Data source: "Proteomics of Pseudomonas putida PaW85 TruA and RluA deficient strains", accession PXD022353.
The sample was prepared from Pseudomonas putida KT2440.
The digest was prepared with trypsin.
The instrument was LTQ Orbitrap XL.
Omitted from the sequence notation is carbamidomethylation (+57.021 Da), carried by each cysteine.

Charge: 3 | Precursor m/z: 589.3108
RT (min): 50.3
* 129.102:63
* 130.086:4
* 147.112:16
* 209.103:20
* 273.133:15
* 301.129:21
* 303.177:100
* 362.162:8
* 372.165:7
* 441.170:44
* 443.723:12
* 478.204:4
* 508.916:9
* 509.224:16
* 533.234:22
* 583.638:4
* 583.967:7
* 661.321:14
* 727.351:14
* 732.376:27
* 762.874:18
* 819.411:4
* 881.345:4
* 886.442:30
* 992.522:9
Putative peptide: KLAHELNGELKDDQR
Assignment confidence: very strong, 99%
Calculated mass: 1764.9119 Da; Intensity explained: 57%; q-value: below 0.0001; Protein match: Cell division protein ZipA (zipA, Q88F24); Location: 256-270; Species: Pseudomonas putida; Measured neutral mass: 1764.911 Da; Stretches of unproven order: H4-E9, Q14-R15
Fragment matches: 209.103 is internal-AH; 303.177 is y2; 443.723 is y7-NH3++; 508.916 is y13+++; 533.234 is y4; 583.638 is precursor-NH3+++; 661.321 is y5; 727.351 is y12++; 732.376 is b13++; 762.874 is y13++; 819.411 is y14++; 886.442 is y7-NH3; 992.522 is b9